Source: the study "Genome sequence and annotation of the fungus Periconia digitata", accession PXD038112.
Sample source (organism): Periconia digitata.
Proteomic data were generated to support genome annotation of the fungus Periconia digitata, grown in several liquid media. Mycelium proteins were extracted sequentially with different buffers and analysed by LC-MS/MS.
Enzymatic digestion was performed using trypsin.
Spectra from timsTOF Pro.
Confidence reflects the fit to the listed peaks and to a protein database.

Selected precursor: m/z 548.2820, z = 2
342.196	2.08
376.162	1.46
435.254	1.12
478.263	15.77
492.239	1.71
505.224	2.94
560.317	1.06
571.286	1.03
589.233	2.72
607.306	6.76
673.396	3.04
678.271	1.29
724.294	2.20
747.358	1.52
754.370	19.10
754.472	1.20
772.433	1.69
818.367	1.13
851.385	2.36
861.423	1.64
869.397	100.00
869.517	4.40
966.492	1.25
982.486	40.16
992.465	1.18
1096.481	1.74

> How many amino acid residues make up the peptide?
9 residues in total.

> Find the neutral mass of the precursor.
Using (m/z − 1.00728) × 2, the mass is 1094.549 Da.

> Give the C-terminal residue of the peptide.
K, lysine.

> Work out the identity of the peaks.
478.263 y4
607.306 y5 +E
754.370 y6 +F
869.397 y7 +D
982.486 y8 +I
342.196 b3 +IID
851.385 y7-H2O
505.224 internal IDFE

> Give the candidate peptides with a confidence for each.
IIDFEPFSK
Estimated confidence: firm
Other possibilities: none

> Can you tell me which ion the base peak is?
The signal at m/z 869.397 is annotated y7: the last 7 residues (DFEPFSK), charge 1+.

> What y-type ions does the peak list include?
y4, y5, y6, y7 and y8.

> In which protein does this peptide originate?
Ubiquitin-activating enzyme E1 1 (PDIGIT_LOCUS1867, A0A9W4U4U1), residues 277 to 285.

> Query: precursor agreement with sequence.
A theoretical m/z of 548.2897 puts the error at -14.0 ppm.